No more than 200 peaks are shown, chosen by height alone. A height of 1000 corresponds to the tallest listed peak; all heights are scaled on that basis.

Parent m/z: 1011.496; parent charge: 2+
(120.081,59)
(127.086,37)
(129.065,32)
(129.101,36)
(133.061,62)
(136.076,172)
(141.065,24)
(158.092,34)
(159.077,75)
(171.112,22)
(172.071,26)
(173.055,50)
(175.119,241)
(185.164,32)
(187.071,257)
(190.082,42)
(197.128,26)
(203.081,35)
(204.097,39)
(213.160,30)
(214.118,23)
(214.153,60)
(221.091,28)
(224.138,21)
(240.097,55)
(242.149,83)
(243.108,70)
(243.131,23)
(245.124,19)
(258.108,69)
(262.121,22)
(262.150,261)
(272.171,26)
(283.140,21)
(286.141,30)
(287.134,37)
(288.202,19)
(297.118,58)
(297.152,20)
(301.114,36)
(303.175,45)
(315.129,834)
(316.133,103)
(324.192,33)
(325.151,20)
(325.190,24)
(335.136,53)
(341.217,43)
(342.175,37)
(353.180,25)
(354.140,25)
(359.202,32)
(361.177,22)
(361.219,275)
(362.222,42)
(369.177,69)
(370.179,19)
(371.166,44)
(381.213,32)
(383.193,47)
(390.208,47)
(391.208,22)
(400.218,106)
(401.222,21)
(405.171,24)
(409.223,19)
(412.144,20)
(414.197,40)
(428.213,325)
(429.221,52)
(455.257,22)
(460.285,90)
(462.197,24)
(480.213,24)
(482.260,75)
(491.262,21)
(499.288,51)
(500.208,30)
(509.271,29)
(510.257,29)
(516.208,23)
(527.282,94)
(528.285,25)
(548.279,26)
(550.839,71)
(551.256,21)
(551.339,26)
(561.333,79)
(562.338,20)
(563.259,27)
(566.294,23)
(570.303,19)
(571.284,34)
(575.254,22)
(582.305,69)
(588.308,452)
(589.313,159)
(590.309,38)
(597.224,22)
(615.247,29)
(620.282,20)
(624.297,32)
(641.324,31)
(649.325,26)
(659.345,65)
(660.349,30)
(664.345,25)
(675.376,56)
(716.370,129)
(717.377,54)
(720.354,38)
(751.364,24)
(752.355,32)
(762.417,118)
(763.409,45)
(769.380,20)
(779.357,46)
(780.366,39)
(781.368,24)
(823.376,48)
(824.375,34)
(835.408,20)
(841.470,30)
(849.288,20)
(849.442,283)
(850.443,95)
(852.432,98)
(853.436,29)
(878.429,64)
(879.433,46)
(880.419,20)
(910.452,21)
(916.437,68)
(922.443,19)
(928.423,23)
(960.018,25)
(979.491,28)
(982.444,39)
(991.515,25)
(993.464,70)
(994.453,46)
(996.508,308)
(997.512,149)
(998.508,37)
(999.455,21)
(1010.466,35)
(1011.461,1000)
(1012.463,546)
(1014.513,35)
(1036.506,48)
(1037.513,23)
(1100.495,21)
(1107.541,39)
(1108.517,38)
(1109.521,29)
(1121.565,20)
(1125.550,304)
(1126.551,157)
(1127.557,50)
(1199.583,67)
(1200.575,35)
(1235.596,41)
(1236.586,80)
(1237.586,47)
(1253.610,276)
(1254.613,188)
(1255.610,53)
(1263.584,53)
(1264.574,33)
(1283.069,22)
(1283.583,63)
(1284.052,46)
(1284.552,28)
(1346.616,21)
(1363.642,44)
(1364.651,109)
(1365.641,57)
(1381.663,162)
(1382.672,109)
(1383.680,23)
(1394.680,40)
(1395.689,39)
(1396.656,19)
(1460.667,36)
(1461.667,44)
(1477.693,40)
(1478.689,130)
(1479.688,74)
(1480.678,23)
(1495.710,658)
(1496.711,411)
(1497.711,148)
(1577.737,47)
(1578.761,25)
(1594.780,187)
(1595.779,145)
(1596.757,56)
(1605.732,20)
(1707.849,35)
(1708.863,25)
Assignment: GEQLVNQQEFSSNTVVSR (0.99)
PTMs: none
Theoretical neutral mass: 2020.9814 Da
Bonds covered: 15 of 17
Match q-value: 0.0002
Protein match: Importin subunit alpha (PTSG_08661, F2UKB4)
Residues: 433-450
Neutral mass: 2020.977 Da
Residues whose order the peaks leave open: G1-E2
Fragment matches:
315.129  b3
1495.710  y13
1496.711  y13 isotope
428.213  b4
996.508  y9
1125.550  y10
849.442  y8
1253.610  y11
361.219  y3
262.150  y2
187.071  b2
175.119  y1
1254.613  y11 isotope
1594.780  y14
1381.663  y12
1126.551  y10 isotope
997.512  y9 isotope
1497.711  y13 2nd isotope
1595.779  y14 isotope
1478.689  y13-17
1364.651  y12-17
1382.672  y12 isotope
400.218  a4
316.133  b3 isotope
850.443  y8 isotope
527.282  b5
460.285  y4
242.149  internal QL
1236.586  y11-17
561.333  y5
159.077  a2
1479.688  y13-17 isotope
243.108  internal NQ
258.108  internal EQ
214.153  internal QL-28
120.081  immonium F
297.118  b3-18
675.376  y6
240.097  internal EQ-18
1255.610  y11 2nd isotope
429.221  b4 isotope
499.288  a5
1127.557  y10 2nd isotope
1237.586  y11-17 isotope
371.166  internal NQQ
1461.667  b13
341.217  internal QLV
362.222  y3 isotope
1235.596  y11-18
1477.693  y13-18
1107.541  y10-18
1108.517  y10-17
287.134  a3
998.508  y9 2nd isotope
342.175  internal VNQ
1707.849  y15
158.092  y1-17
752.355  b7-17
185.164  internal LV-28
624.297  b6-17
641.324  b6
213.160  internal LV
500.208  internal NQQE
1109.521  y10-17 isotope
509.271  b5-18
510.257  b5-17
979.491  y9-17
1708.863  y15 isotope
528.285  b5 isotope
1480.678  y13-17 2nd isotope
214.118  internal VN
1383.680  y12 2nd isotope
455.257  internal QLVN
401.222  a4 isotope
562.338  y5 isotope
880.419  b8-17
769.380  b7
245.124  y2-17

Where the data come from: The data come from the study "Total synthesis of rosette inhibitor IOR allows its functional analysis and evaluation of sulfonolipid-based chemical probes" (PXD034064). The digesting enzyme was trypsin.